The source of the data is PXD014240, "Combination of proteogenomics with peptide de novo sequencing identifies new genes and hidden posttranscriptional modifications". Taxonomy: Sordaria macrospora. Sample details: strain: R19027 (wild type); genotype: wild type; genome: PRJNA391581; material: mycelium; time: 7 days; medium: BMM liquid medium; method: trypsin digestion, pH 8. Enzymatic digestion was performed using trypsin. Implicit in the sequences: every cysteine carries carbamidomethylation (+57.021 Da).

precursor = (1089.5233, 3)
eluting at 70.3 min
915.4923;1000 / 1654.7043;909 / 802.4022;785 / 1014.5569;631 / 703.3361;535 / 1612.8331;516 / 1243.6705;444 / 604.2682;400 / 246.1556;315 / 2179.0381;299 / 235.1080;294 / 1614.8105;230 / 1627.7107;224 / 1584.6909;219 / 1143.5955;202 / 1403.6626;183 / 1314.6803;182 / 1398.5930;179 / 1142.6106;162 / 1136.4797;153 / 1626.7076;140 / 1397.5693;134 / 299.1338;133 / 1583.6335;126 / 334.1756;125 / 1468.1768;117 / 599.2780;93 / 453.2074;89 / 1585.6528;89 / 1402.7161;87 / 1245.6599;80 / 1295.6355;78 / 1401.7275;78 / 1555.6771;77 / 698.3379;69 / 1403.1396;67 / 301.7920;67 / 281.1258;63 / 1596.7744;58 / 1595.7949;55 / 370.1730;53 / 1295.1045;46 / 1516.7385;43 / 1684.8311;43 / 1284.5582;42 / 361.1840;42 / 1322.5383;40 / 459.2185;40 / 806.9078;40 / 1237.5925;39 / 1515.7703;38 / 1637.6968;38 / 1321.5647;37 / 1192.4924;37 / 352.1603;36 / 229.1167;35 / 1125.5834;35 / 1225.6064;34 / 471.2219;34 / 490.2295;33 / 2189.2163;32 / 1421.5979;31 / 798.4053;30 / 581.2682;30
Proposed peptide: SFVESEDEGRFNWAPNSATQVIVVNEDAR
Match confidence: fairly confident, 90%
Mods: none
Chemical formula: C141H212N40O50
Precursor mass error: +6.3 ppm
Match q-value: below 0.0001
From protein: Amine oxidase (SMACR_05665, A0A8S8ZLH3)
Position in protein: 621-649
Fragment assignments:
246.1556: y2
361.1840: y3
490.2295: y4
604.2682: y5
703.3361: y6
802.4022: y7
915.4923: y8
1014.5569: y9
1142.6106: y10
1243.6705: y11
1314.6803: y12
1401.7275: y13
1515.7703: y14
1612.8331: y15
806.9078: y15²⁺
1516.7385: y27²⁺
235.1080: b2
334.1756: b3
1136.4797: b10
1397.5693: b12
1654.7043: b14
1125.5834: y10-NH3
1595.7949: y15-NH3
798.4053: y15-NH3²⁺
1637.6968: b14-NH3
1626.7076: a14
229.1167: int. VE
281.1258: int. PNS-H2O
299.1338: int. PNS
370.1730: int. APNS
471.2219: int. PNSAT
599.2780: int. PNSATQ
1627.7107: a14 isotope